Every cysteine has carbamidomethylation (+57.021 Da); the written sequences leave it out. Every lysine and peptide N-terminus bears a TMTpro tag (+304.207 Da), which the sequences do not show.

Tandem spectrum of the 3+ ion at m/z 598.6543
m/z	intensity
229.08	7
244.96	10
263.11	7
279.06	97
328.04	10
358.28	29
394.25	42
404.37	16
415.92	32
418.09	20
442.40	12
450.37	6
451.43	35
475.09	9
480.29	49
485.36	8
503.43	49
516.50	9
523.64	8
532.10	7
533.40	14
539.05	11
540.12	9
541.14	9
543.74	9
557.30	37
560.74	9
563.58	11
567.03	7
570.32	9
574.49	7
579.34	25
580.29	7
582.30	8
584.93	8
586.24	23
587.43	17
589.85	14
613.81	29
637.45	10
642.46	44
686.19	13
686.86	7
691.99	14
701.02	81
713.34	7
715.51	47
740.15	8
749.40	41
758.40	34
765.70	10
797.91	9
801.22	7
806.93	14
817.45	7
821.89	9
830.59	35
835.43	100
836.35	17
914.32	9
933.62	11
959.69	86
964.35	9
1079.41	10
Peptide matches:
- VVVLDEPTSGVDPY	0.99
Modified residues: only the fixed ones; Formula: C75[13C]7H129N15[15N]2O27; Monoisotopic mass: 1792.9419 Da; Share of listed intensity explained: 58%; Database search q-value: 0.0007; Protein match: Retinal-specific phospholipid-transporting ATPase ABCA4 (Abca4, O35600); Protein's organism: Mus musculus; Precursor neutral mass: 1792.941 Da; Cleavage: one end was not made by the enzyme; Residues the ladder does not order: V3-L4, P7-T8, S9-V11
Peak identities: 279.06 y2, 394.25 y3, 835.43 y8, 964.35 y9, 1079.41 y10, 404.37 b1, 503.43 b2, 715.51 b4, 830.59 b5, 959.69 b6, 579.34 b8 2+, 701.02 b11 2+, 758.40 b12 2+, 806.93 b13 2+, 817.45 y8-H2O, 686.86 y13-H2O 2+, 485.36 b2-H2O, 642.46 b10-H2O 2+, 691.99 b11-H2O 2+, 749.40 b12-H2O 2+, 574.49 a3, 836.35 y8 isotope

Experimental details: Material from Mus musculus was analysed. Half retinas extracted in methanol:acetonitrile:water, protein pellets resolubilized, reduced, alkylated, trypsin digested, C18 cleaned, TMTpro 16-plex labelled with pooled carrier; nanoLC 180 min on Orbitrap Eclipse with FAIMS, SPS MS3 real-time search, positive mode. Sample conditions: material: retina; mixed conditions: nine mouse strains at 4, 12 and 18 months, both sexes, plus pooled carrier channel. Proteolysis was carried out with trypsin. Precursors were fragmented using CID; instrument: Orbitrap Eclipse. Low-resolution MS/MS; allow 0.5 m/z on fragment masses.